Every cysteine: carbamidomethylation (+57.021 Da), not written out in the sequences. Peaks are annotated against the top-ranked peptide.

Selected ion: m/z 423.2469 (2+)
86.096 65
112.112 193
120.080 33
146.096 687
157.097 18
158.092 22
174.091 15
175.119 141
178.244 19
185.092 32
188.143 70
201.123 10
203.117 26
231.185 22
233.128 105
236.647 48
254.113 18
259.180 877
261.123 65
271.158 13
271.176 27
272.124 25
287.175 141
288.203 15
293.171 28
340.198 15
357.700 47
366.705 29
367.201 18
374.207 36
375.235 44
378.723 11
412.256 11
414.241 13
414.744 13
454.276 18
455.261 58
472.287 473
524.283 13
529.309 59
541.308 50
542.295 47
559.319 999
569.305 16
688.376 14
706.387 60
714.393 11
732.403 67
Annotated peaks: 86.096 -> imm. L/I, 112.112 -> a1, 120.080 -> imm. F, 157.097 -> SP-CO internal, 158.092 -> y1-NH3, 175.119 -> y1, 185.092 -> SP internal, 201.123 -> SL internal, 236.647 -> y4 2+, 254.113 -> SPS-H2O internal, 259.180 -> a2, 271.158 -> y5-H2O 2+, 271.176 -> y2-NH3, 272.124 -> SPS internal, 287.175 -> b2, 288.203 -> y2, 374.207 -> b3, 375.235 -> y3, 414.241 -> parent-H2O 2+, 414.744 -> parent-H2O 2+ isotope, 454.276 -> y4-H2O, 455.261 -> y4-NH3, 472.287 -> y4, 541.308 -> y5-H2O, 542.295 -> y5-NH3, 559.319 -> y5, 688.376 -> y6-H2O, 706.387 -> y6
ID: (+26)-LFSPSLR
Probability: 0.70

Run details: Taxonomy: Prevotella intermedia ATCC 25611 = DSM 20706. Digestion protease: trypsin. The peptides were measured on Orbitrap Fusion Lumos.